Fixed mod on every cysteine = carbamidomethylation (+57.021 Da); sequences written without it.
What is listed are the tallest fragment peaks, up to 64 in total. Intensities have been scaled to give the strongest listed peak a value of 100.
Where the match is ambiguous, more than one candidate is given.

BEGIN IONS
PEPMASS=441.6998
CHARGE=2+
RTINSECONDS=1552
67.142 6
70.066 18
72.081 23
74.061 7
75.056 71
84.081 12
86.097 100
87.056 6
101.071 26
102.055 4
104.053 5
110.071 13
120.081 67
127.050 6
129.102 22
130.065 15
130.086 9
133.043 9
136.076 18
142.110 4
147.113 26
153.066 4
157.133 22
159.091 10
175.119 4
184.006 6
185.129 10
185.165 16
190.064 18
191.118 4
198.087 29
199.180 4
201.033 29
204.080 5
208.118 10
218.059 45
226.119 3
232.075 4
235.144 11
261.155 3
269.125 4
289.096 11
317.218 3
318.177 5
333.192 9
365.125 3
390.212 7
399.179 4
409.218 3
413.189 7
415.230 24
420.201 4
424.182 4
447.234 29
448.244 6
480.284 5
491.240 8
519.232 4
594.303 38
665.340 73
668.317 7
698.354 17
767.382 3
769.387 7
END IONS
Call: GCAFGGWK 99%
Calculated monoisotopic mass: 881.3854 Da | Intensity explained: 40% | Backbone bonds with an ion: 7 of 7 | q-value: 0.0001 | Protein match: S-(hydroxymethyl)glutathione dehydrogenase (NEZAVI_LOCUS15397, A0A9P0HT88) | Protein positions: 320-327 | Residues the ladder does not order: none
Identified fragments: y1 +K at 147.113; y2 +W at 333.192; y3 +G at 390.212; y4 +G at 447.234; y5 +F at 594.303; y6 +A at 665.340; y7++ +C at 413.189; b2 +GC at 218.059; b3 +A at 289.096; y1-H2O at 129.102; y1-NH3 at 130.086; a2 at 190.064; immonium K-NH3 at 84.081; immonium F at 120.081; immonium C(cam) at 133.043; immonium W at 159.091

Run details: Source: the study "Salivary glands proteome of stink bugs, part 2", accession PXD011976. The sample comes from Nezara viridula. Sample details: material: salivary glands; sex and stage: mature female; extract: soluble protein extract, trypsin digest. Proteolysis: trypsin. Tandem mass spectra were obtained on Q Exactive Plus.